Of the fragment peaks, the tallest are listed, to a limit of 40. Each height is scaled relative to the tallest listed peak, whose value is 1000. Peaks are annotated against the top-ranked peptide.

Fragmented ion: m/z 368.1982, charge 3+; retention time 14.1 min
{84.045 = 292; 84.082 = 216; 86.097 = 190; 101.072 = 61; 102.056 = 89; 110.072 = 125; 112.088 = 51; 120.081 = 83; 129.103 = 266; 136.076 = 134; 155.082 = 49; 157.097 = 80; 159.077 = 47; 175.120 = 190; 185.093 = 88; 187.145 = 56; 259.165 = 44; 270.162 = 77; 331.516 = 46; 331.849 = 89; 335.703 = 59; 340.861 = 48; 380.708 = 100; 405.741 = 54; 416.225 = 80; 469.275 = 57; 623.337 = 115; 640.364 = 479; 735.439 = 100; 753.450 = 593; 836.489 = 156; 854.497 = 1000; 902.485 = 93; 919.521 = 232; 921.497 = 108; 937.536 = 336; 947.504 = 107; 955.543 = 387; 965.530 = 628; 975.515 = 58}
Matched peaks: y1+ 175.120, y4++ 270.162, y5+ 640.364, y6+ 753.450, y7+ 854.497, y8+ 955.543, y5-NH3+ 623.337, y6-H2O+ 735.439, y7-H2O+ 836.489, y8-H2O+ 937.536, y8-H2O++ 469.275, b2-CH4SO+ 185.093, imm(L/I) 86.097, imm(H) 110.072, imm(R-NH3) 112.088
Match: M(+15.99)TTLTHRAR
Confidence in the match: very strong
Bonds covered: 6 of 8 | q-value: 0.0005 | Protein match: Golgi phosphoprotein 3-like (GOLPH3L, Q9H4A5) | Location: 1-9 | Stretches of unproven order: H6-A8

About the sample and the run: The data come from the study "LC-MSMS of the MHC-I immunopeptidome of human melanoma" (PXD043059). The sample was taken from Homo sapiens. Conditions of this sample: extract: MHC class I immunoprecipitated peptides. Enzyme field: none; sample not digested. Acquired on orbitrap.